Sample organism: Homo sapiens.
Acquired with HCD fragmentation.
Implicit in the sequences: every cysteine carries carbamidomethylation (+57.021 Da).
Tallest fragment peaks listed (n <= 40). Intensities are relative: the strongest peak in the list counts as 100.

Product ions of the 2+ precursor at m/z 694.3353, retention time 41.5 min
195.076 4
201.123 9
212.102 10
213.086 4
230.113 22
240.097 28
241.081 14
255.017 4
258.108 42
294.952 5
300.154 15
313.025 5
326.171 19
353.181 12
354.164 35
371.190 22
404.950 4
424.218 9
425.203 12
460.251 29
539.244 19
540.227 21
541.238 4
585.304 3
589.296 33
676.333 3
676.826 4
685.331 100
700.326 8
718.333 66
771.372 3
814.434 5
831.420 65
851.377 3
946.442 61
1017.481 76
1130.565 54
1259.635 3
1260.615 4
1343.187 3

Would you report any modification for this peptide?
Nope.

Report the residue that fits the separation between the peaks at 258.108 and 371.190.
Observed difference: 113.082. Matching residue: leucine or isoleucine (L/I). Residue mass: 113.084.

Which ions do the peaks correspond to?
460.251: y4 | 589.296: y5 | 718.333: y6 | 831.420: y7 | 946.442: y8 | 1017.481: y9 | 1130.565: y10 | 258.108: b2 | 371.190: b3 | 700.326: y6-H2O | 240.097: b2-H2O | 241.081: b2-NH3 | 353.181: b3-H2O | 354.164: b3-NH3 | 424.218: b4-H2O | 425.203: b4-NH3 | 539.244: b5-H2O | 540.227: b5-NH3 | 230.113: a2 | 685.331: p-H2O^2+ | 300.154: internal IAD

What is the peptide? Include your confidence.
QEIADIEEGRID, confident

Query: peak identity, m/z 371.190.
The ion at m/z 371.190 is b3, corresponding to the first 3 residues (QEI), charge 1+.

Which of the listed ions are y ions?
y4, y5, y6, y7, y8, y9 and y10.

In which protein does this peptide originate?
Glycine dehydrogenase (decarboxylating), mitochondrial (GLDC, P23378), residues 928 to 939.

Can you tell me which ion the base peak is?
Identity of m/z 685.331: p-H2O^2+ - the whole peptide after loss of water.